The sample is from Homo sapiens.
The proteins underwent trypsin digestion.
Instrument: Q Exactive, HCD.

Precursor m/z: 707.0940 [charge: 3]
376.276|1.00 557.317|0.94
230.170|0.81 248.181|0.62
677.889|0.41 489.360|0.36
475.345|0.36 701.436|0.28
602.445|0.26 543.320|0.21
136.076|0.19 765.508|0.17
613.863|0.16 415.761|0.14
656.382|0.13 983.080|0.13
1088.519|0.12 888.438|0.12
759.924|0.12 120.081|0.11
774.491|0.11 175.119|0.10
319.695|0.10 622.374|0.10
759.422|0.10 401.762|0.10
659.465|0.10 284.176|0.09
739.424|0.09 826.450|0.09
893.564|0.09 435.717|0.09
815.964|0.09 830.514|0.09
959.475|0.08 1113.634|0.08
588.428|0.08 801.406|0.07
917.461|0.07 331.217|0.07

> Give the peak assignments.
immonium Y = 136.076; whole tag = 230.170; y1 = 376.276; b3^2 = 415.761; y2 = 489.360; b6^2 = 557.317; y3 = 602.445; b7^2 = 613.863; b8^2 = 677.889; b9^2 = 759.422; b9^2 iso1 = 759.924; y4 = 765.508; b10^2 = 815.964; b3 = 830.514; y5 = 893.564; b6 = 1113.634

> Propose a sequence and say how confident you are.
* [TMT6plex]-NK[TMT6plex]EPGEIQYLIK[TMT6plex], probability 99%

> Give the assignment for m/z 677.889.
The ion b8^2 accounts for m/z 677.889: the first 8 residues (NKEPGEIQ), charge 2+.

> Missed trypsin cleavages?
1, C-terminal to K2.